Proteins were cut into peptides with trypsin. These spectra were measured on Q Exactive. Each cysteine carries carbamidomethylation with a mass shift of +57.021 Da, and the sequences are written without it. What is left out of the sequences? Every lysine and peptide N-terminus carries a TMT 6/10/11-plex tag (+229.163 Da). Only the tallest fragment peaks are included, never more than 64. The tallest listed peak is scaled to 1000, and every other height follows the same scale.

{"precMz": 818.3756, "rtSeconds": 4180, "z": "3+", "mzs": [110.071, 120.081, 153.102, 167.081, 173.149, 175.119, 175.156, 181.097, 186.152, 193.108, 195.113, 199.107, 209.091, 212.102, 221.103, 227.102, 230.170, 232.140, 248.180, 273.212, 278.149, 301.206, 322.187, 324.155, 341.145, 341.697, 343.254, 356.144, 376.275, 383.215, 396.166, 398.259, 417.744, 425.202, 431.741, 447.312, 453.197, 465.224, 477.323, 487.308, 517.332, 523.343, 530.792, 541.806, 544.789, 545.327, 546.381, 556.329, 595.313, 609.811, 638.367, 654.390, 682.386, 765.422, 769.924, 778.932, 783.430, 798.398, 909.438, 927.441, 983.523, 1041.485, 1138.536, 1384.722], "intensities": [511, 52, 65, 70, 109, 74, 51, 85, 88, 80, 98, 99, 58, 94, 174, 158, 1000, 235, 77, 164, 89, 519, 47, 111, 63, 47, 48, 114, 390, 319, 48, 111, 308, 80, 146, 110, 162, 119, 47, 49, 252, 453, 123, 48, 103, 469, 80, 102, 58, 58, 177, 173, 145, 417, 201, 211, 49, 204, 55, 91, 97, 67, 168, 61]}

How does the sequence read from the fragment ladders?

Precursor m/z = 818.3756, charge = 3+, neutral mass = 2452.105 Da.

For the y series, read from the C-terminus and start from water plus a proton (19.018):
y1 376.275: +357.257 = K(+229.16)
y2 523.343: +147.068 = F
y3 638.367: +115.024 = D
y4 798.398: +160.031 = C(+57.02)
y5 927.441: +129.043 = E
y6 1041.485: +114.044 = N
y7 1138.536: +97.051 = P
From the last y ion to the intact peptide (MH+): 1314.58 = an unassigned stretch

The b ions, taken from the N-terminus, build up from a proton (1.007):
b1 301.206: +300.199 = A with the terminal +229.16
b2 398.259: +97.053 = P
b3 545.327: +147.068 = F
b4 682.386: +137.059 = H

b 682.386 plus y 1138.536 differs from the neutral mass plus two protons by 633.20 = an unassigned stretch

Sequence with mass gaps: APFH[633.20]PNECDFK.

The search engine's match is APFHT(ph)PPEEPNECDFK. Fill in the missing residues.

T(ph)PPEE accounts for the 633.20 gap (calc. 633.205).
Total: 2452.118 Da calculated, 2452.105 Da from the precursor.

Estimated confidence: highly likely, 90%
What each peak is: H immonium (110.07), F immonium (120.08), int PP (195.11), int PE-CO (199.11), int PE-H2O (209.09), int PN (212.10), int PE (227.10), intact tag (230.17), a1 (273.21), b1 (301.21), int PPE (324.16), int EPN (341.15), b4 2+ (341.70), int PEE (356.14), y1 (376.28), b5-H3PO4 2+ (383.22), b2 (398.26), b6-H3PO4 2+ (431.74), int PPEE (453.20), a3 (517.33), y2 (523.34), b8-H3PO4 2+ (544.79), b3 (545.33), y3 (638.37), a4 (654.39), b4 (682.39), b5-H3PO4 (765.42), y4 (798.40), y5-H2O (909.44), y5 (927.44), y6 (1041.49), y7 (1138.54)